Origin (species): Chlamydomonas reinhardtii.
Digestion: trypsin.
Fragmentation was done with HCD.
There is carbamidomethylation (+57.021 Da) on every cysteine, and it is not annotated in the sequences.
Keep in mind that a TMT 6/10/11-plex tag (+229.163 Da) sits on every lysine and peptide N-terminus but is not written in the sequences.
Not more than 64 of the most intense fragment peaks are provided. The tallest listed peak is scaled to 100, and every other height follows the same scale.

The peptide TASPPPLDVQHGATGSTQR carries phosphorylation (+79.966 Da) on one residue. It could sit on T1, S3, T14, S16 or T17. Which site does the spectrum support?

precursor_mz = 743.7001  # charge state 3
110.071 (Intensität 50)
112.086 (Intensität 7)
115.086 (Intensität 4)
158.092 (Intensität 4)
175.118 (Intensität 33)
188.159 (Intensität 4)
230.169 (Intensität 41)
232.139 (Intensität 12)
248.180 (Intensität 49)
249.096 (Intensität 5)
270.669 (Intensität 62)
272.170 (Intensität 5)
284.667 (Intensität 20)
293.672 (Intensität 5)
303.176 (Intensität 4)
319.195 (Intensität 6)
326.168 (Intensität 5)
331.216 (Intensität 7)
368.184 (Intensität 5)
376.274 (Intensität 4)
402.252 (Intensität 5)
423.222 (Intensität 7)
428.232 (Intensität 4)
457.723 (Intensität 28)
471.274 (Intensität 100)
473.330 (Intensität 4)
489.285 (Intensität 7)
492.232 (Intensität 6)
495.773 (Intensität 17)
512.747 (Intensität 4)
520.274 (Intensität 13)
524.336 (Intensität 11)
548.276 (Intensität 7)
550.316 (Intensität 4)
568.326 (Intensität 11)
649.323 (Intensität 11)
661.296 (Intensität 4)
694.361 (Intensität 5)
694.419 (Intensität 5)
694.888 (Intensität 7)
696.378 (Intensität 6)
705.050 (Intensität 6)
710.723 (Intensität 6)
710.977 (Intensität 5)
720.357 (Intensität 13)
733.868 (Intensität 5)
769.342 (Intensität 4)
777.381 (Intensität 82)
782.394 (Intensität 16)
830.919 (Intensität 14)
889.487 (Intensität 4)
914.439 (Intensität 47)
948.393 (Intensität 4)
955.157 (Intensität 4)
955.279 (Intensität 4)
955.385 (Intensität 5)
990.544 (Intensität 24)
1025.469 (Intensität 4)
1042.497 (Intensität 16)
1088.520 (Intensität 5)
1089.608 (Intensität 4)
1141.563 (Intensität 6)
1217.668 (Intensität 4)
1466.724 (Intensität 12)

S3 bears the modification, and the peptide is TAS[Phospho]PPPLDVQHGATGSTQR. The ion evidence from b1 at 331.216 and b2 at 402.252 matches a modified S3 and not a modification on T1. y9++ at 457.723, y8 at 777.381 and y15++ at 782.394 can be explained by S3 but not by T14. Agreement with y9++ at 457.723, y8 at 777.381 and y15++ at 782.394 is found for S3 but not for S16.

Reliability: firm, 99%
Fragment ions:
m/z 110.071: Imm-H
m/z 112.086: Imm-R-NH3
m/z 158.092: y1-NH3
m/z 175.118: y1
m/z 230.169: tag ion
m/z 303.176: y2
m/z 326.168: int. PLD
m/z 331.216: b1
m/z 402.252: b2
m/z 423.222: int. PPLD
m/z 457.723: y9++
m/z 471.274: b3-H3PO4
m/z 512.747: y10-H2O++
m/z 520.274: int. PPPLD
m/z 548.276: y5
m/z 568.326: b4-H3PO4
m/z 649.323: y6
m/z 720.357: y7
m/z 733.868: y14++
m/z 777.381: y8
m/z 782.394: y15++
m/z 830.919: y16++
m/z 914.439: y9
m/z 990.544: b8-H3PO4
m/z 1025.469: y10-NH3
m/z 1042.497: y10
m/z 1088.520: b8
m/z 1089.608: b9-H3PO4
m/z 1141.563: y11
m/z 1217.668: b10-H3PO4
m/z 1466.724: y14